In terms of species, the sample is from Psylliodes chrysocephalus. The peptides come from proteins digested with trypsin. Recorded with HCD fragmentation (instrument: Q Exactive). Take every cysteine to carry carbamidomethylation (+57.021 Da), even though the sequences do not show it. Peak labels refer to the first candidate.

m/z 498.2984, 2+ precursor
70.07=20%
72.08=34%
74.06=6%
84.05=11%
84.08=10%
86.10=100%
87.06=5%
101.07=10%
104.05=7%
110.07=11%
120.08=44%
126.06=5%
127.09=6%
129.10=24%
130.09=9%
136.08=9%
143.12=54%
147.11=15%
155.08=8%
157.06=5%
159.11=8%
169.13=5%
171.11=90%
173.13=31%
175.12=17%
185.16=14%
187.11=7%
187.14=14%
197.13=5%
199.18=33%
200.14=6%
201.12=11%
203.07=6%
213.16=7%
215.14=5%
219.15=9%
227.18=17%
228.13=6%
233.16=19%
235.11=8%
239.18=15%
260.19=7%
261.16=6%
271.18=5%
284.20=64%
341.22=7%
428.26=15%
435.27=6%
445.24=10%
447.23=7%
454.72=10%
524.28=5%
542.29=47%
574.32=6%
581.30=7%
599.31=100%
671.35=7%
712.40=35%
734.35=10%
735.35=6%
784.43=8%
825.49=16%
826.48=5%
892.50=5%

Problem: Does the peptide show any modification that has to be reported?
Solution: No, nothing to report.

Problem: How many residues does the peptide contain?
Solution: Number of residues: 11.

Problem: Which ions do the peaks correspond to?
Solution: y1 +K (147.11); y5 (445.24); y6 +P (542.29); y7 +G (599.31); y8 +L (712.40); y9 +L (825.49); b2 +AV (171.11); b3 +L (284.20); y1-H2O (129.10); y1-NH3 (130.09); y2-NH3 (187.11); y6-H2O (524.28); y7-H2O (581.30); a2 (143.12); internal GP-CO (127.09); internal GP (155.08); internal VL-CO (185.16); internal LL-CO (199.18); internal VL (213.16); internal LL (227.18); imm. P (70.07); imm. V (72.08); imm. K-NH3 (84.08); imm. L/I (86.10)

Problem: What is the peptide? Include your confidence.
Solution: AVLLGPPGSGK - high, 99%